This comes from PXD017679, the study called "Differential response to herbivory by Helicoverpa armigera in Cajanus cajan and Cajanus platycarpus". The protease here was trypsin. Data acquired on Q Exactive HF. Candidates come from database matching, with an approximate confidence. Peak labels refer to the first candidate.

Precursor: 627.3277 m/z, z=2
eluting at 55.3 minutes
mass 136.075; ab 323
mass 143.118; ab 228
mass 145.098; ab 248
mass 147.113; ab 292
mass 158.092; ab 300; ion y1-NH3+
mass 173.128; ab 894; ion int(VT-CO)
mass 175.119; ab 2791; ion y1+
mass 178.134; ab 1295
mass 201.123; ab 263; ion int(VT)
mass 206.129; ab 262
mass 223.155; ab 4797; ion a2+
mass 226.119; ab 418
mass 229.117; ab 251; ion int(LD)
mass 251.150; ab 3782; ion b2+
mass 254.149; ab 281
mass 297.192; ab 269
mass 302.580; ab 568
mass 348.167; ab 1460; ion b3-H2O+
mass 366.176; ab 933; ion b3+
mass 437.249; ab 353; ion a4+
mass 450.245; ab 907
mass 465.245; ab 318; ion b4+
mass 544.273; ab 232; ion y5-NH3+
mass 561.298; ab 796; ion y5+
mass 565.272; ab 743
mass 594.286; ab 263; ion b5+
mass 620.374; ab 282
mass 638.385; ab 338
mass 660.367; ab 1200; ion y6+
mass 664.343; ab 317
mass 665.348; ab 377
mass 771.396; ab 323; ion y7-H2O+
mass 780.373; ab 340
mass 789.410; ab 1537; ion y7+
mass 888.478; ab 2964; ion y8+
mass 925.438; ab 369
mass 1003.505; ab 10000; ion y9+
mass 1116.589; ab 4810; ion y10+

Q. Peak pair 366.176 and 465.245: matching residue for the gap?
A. A residue mass of 99.068, that of valine (V), matches the observed gap of 99.069.

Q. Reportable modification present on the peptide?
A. No, nothing to report.

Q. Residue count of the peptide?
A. Length: 11 residues.

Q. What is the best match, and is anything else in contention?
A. HLDVEVTGLDR - confident, 99%